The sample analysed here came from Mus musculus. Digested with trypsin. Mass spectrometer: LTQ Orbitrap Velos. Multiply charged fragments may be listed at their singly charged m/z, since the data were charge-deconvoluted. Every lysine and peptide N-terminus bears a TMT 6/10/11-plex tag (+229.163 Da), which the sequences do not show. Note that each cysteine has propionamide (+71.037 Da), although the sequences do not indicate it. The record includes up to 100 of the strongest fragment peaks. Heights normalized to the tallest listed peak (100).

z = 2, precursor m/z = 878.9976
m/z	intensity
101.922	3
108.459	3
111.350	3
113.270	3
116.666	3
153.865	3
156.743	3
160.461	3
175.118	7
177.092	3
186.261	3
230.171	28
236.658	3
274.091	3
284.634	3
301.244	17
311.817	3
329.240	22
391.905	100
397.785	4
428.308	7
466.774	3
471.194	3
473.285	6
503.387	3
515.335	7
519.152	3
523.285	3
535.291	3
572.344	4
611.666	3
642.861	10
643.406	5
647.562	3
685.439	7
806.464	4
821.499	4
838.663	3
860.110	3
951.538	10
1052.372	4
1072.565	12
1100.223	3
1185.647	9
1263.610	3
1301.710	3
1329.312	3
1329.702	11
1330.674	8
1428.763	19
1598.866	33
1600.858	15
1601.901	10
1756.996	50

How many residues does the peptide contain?
The peptide is 13 residues long.

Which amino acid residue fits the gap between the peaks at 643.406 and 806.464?
The difference is 163.058, which corresponds to tyrosine (Y), residue mass 163.063.

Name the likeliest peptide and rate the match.
VVSQYHELVVQAR - 0.99

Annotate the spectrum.
1756.996 → parent
230.171 → whole tag
329.240 → b1
1428.763 → y12
301.244 → a1
1072.565 → b7
1329.702 → y11
951.538 → y8
642.861 → b9++
1185.647 → b8
175.118 → y1
515.335 → b3
428.308 → b2
685.439 → y6
473.285 → y4
643.406 → b4
806.464 → b5

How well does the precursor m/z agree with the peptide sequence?
From the calculated m/z, 878.9990, an error of -1.6 ppm follows.

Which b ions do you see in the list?
b1, b2, b3, b4, b5, b7, b8 and b9.